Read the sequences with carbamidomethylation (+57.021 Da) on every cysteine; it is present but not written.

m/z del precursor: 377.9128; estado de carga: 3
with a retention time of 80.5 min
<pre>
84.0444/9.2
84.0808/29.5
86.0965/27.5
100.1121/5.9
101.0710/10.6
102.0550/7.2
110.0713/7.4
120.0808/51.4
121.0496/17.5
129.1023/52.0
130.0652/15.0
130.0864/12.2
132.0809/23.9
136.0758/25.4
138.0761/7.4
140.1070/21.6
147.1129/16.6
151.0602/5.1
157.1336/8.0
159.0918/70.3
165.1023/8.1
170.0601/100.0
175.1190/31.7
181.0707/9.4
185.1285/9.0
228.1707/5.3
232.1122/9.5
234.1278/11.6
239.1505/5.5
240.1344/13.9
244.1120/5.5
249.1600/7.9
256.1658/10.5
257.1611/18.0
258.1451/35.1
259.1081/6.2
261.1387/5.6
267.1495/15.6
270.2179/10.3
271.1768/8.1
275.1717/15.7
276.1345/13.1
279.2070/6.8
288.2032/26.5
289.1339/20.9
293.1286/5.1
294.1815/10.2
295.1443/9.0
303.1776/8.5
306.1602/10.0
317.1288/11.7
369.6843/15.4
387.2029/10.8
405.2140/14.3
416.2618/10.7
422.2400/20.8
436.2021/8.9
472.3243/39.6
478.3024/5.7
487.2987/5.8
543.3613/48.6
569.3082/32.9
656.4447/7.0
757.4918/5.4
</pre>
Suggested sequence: VKFTLAK[Propionyl]IR (fairly confident)
Mods: propionylation on K7; Elemental formula: C54H94N14O12; Theoretical neutral mass: 1130.7176 Da; Matched intensity: 25%; Cleavages seen: 7 of 8; Source protein: Small ribosomal subunit protein uS4 (RPS9, P46781); Residues: 46-54; Observed mass: 1130.717 Da
Annotation:
m/z 175.1190: y1
m/z 288.2032: y2
m/z 472.3243: y3
m/z 543.3613: y4
m/z 656.4447: y5
m/z 757.4918: y6
m/z 228.1707: b2
m/z 271.1768: y2-NH3
m/z 84.0808: immonium K-NH3
m/z 86.0965: immonium L/I
m/z 120.0808: immonium F

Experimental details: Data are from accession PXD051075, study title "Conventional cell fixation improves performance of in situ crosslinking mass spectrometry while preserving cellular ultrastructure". The study covers Escherichia coli and Homo sapiens. Sample conditions: strain: A549; material: cells; treatment: 4% formaldehyde fixation; dose: 1 mM labeling reagent; time: 30 min labeling; medium: Ham's F-12K with 10% FBS. Enzyme: trypsin. Instrument: Orbitrap Eclipse; fragmentation: HCD.